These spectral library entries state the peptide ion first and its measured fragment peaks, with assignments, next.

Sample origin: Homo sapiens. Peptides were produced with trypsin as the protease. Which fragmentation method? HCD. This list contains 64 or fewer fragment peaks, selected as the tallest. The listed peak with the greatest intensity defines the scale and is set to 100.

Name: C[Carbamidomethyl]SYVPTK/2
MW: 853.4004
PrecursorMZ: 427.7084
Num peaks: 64
102.0559 15
110.0721 83
113.0717 8
116.0710 9
127.0871 32
129.1029 72 y1-H2O
130.0870 38 y1-NH3
131.0821 18
131.1189 12
133.0436 30 a1
136.0762 55 imm Y
141.1024 26
146.0604 12
147.1132 66 y1
155.0821 17
157.0607 11
159.0768 11
166.0614 14
173.1283 15
174.0553 27
175.1191 23
186.1240 14
199.1082 12
203.9242 11
204.1346 56
220.0753 21 a2
235.1188 21
237.1345 11
239.1143 23
244.1659 69
248.0707 13 b2
248.1608 16 y2
258.1451 15
267.1115 18
276.1550 10
321.6825 12
327.2047 11 y3-H2O
341.1837 25
345.2138 100 y3
367.1984 30
368.7077 9
393.1220 19 b3-H2O
398.7200 9
410.2420 36
411.1340 19 b3
438.2351 18
444.2831 14 y4
507.7413 18
512.2305 51
526.2275 9
548.2579 9
556.2664 12
606.2698 11
607.3445 12 y5
612.2581 11
617.3601 9
635.2910 12
642.3589 13
694.3795 14 y6
699.3802 35
757.3541 17
868.3826 12
877.4232 15
886.3957 32
Confidence: 0.99

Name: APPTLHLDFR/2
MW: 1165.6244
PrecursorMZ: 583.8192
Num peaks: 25
110.0411 6
138.8150 6
141.1029 61 a2
143.1174 6
153.0880 6
156.1370 6
169.0976 38 b2
203.5040 37
302.0025 10
302.0351 9
302.7862 6
322.1887 59 y2
427.3924 6
499.7742 28 y8++
524.4374 7
548.3006 54 y9++
649.0685 6
687.3566 20 y5
774.4076 18
828.1807 8
845.4357 8
901.4881 18 y7
939.5548 7
980.5342 7 y8-H2O
998.5466 100 y8
Confidence: 0.99

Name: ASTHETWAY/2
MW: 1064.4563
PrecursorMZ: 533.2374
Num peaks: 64
110.0721 23 imm H
120.0813 28
123.0444 6
127.0331 11
127.0872 30
129.1027 28
130.0656 29
130.0873 8
131.0816 6 a2
136.0762 56 imm Y
140.0707 8
147.1130 18
155.0820 19
157.1341 27
159.0917 11 imm W
165.0551 46
175.1189 17
182.0815 100 y1
185.0921 9
185.1290 14
195.0755 7
201.0871 7
204.1345 23
204.8503 6
213.0870 6
244.1659 10
253.1188 19 y2
315.1668 14
317.2197 6
333.1770 15
349.0973 7
363.7121 6
367.1059 15
393.1826 11
397.1842 6 b4
412.2376 38
444.2080 7
447.7396 8
462.2172 12
486.1779 8
498.2371 6
502.2842 6
514.1775 6
515.2702 12
516.2576 41
526.2269 12 b5
542.3314 17
609.2624 13 b6-H2O
627.2764 20 b6
680.3231 9
684.3005 6
726.4171 51
751.3463 7
755.3408 10
785.3532 7
795.3429 14 b7-H2O
813.3584 18 b7
823.4799 7
834.3501 10
840.3580 8
866.3811 8 b8-H2O
880.5026 13
881.4893 6
884.3832 11
Confidence: 0.99